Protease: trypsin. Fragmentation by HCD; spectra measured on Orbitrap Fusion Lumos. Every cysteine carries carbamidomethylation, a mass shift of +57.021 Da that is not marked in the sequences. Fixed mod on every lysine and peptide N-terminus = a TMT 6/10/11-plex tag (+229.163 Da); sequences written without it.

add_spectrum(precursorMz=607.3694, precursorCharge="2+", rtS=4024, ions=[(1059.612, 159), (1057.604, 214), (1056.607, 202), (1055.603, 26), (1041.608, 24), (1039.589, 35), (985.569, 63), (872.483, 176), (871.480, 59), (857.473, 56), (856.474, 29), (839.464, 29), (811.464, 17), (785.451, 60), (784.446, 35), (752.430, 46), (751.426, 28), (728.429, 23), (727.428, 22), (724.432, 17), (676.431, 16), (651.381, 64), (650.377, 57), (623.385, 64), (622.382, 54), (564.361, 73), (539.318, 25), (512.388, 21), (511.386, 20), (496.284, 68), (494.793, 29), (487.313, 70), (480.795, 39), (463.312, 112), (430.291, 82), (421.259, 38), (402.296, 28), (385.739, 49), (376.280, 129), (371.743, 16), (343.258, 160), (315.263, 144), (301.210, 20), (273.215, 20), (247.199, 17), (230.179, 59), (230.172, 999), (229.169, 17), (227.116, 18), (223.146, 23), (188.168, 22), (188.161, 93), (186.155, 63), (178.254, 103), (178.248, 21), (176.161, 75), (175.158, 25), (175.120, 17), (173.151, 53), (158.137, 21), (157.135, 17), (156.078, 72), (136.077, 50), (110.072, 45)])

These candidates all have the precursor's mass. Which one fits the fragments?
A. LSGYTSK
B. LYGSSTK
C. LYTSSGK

Answer A: LSGYTSK.

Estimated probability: 0.99
Fragment matches: 376.28 y1; 463.31 y2; 564.36 y3; 727.43 y4; 784.45 y5; 871.48 y6; 343.26 b1; 430.29 b2; 487.31 b3; 650.38 b4; 751.43 b5; 315.26 a1; 402.30 a2; 622.38 a4; 136.08 immonium Y; 230.17 cleaved tag